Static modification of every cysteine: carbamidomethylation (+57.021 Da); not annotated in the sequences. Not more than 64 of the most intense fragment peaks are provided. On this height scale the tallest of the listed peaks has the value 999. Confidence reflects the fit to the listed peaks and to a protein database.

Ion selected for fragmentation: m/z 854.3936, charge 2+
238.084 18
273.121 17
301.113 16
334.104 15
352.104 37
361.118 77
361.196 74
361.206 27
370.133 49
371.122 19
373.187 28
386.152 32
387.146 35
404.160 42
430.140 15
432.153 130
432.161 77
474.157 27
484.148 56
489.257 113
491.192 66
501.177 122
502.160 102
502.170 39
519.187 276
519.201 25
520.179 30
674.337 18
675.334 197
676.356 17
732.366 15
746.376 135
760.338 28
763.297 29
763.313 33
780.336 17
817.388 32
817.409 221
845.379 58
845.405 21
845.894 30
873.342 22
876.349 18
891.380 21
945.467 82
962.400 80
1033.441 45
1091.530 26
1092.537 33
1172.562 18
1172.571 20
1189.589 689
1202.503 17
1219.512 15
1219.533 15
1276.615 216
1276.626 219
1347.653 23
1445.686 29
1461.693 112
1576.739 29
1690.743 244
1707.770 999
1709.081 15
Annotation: NAS internal at 273.121, DNA internal at 301.113, b3 at 361.118, y2 at 361.196, PFQ internal at 373.187, a4 at 404.160, b4 at 432.153, y3 at 489.257, a5 at 491.192, b5-18 at 501.177, b5-17 at 502.160, b5 at 519.187, y11(2+) at 674.337, y4 at 675.334, y5 at 746.376, b7 at 763.313, y6 at 817.409, p-18(2+) at 845.379, b8-18 at 873.342, b8 at 891.380, y7 at 945.467, b9 at 962.400, b10 at 1033.441, y8 at 1092.537, y9-17 at 1172.562, y9 at 1189.589, b11-17 at 1202.503, b11 at 1219.512, y10 at 1276.626, y11 at 1347.653, y12 at 1461.693, y13 at 1576.739, p at 1707.770
Putative peptide: MDNASPFQAAWQWR (confident, 99%)
Theoretical neutral mass: 1706.7624 Da; Precursor mass error: +6.0 ppm; Explained intensity: 76%; Cleavages seen: 12 of 13; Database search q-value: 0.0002; Neutral mass: 1706.773 Da; Order not shown by the fragments: W13-R14

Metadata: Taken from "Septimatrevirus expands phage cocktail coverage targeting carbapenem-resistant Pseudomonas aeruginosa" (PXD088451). Digestion: trypsin. Run on timsTOF HT.